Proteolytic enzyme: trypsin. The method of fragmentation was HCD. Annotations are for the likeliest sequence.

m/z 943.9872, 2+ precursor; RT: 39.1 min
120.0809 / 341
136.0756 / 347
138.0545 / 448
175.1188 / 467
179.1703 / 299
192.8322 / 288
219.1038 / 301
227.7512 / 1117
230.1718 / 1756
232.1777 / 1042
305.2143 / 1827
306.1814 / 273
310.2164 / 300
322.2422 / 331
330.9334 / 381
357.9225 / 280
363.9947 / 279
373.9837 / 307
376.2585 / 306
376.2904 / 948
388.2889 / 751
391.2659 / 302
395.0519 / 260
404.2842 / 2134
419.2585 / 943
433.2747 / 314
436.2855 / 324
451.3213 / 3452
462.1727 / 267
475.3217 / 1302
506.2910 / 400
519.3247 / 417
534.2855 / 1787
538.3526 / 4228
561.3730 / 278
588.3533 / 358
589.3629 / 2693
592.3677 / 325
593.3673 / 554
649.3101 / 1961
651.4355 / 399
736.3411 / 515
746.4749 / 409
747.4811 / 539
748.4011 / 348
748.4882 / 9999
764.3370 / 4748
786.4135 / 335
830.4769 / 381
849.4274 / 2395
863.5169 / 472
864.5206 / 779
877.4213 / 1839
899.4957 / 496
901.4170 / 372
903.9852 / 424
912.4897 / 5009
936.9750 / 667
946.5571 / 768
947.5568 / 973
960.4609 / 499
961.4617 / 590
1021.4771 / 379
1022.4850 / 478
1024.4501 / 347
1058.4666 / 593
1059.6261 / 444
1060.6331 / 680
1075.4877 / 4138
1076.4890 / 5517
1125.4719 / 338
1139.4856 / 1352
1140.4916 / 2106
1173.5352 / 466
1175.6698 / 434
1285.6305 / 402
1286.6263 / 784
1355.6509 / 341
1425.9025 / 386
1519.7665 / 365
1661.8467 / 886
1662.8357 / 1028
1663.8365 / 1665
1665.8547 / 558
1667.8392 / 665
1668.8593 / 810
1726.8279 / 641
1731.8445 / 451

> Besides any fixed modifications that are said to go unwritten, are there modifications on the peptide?
Yes. What should be reported: a TMTpro tag on the N-terminus, oxidation on M6 and a TMTpro tag on K11.

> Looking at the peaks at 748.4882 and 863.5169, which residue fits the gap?
That is a gap of 115.0287, so it matches aspartate (D) (residue mass 115.0269).

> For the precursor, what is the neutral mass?
Using (m/z − 1.00728) × 2, the mass is 1885.960 Da.

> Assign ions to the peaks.
  451.3213 y1 +K[TMTpro]
  538.3526 y2 +S
  651.4355 y3 +I
  748.4882 y4 +P
  863.5169 y5 +D
  419.2585 b1 +[TMTpro]-N
  534.2855 b2 +D
  649.3101 b3 +D
  764.3370 b4 +D
  877.4213 b5 +I
  1024.4501 b6 +M[Oxidation]
  1139.4856 b7 +D
  946.5571 y6-CH4SO
  960.4609 b6-CH4SO
  1075.4877 b7-CH4SO
  1285.6305 b9-CH4SO
  391.2659 a1
  506.2910 a2
  736.3411 a4
  849.4274 a5
  305.2143 whole tag
  961.4617 b6-CH4SO iso1
  1076.4890 b7-CH4SO iso1

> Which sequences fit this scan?
1. [TMTpro]-NDDDIM[Oxidation]DPISK[TMTpro], 0.99

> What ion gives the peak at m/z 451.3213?
Ion y1 is the peak at m/z 451.3213: the last residue (K), charge 1+.

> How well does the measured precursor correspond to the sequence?
Error in ppm: +0.5 (calculated m/z 943.9867).

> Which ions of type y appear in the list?
y1, y2, y3, y4 and y5.

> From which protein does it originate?
Serine/threonine-protein phosphatase 4 regulatory subunit 3A (PPP4R3A, Q6IN85), residues 705 to 715.